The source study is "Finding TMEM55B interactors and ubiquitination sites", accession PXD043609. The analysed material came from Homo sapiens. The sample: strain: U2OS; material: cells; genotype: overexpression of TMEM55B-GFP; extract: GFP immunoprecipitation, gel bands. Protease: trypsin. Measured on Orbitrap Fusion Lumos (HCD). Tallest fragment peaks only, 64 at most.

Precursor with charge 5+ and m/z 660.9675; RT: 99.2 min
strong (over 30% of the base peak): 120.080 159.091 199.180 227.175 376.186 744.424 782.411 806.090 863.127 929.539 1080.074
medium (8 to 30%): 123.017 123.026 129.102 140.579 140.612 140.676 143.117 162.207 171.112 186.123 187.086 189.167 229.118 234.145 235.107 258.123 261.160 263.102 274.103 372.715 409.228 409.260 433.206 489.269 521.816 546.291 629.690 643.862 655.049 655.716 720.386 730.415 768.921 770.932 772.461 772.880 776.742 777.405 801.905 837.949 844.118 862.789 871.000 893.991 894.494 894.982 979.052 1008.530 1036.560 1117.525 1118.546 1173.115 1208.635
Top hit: LILDFLGIAWSDAVLHHEDLIGKPGGVSLSK
Match probability: 0.90
Runners-up: none
PTMs: none | Chemical formula: C153H242N38O43 | Precursor mass error: +2.8 ppm | Intensity explained: 75% | Backbone bonds with an ion: 14 of 30 | Protein: Protein-tyrosine sulfotransferase 2 (TPST2, O60704) | Location: 251-281 | Organism: Homo sapiens | Measured neutral mass: 3299.801 Da | Order taken from the database: L3-L6, A13-V14, L15-H16, H17-L20, G22-K23, P24-L29, S30-K31
Annotated peaks:
y2	234.145
y8	744.424
y8(2+)	372.715
y10	929.539
y11(2+)	521.816
y15(2+)	768.921
y17(2+)	893.991
y19(2+)	979.052
y20(2+)	1036.560
y21(2+)	1080.074
y21(3+)	720.386
y22(2+)	1173.115
y22(3+)	782.411
y23(2+)	1208.635
y23(3+)	806.090
y25(3+)	862.789
b2	227.175
b7	772.461
y1-H2O	129.102
a2	199.180
internal-LG-CO	143.117
internal-LG	171.112
internal-GK	186.123
internal-LD	229.118
internal-DF-CO	235.107
internal-AW	258.123
internal-FL	261.160
internal-DF	263.102
internal-SDA	274.103
internal-LDF	376.186
internal-DFLG	433.206
internal-ILDF	489.269
immonium F	120.080
immonium W	159.091
y25(3+) iso1	863.127
y17(2+) iso1	894.494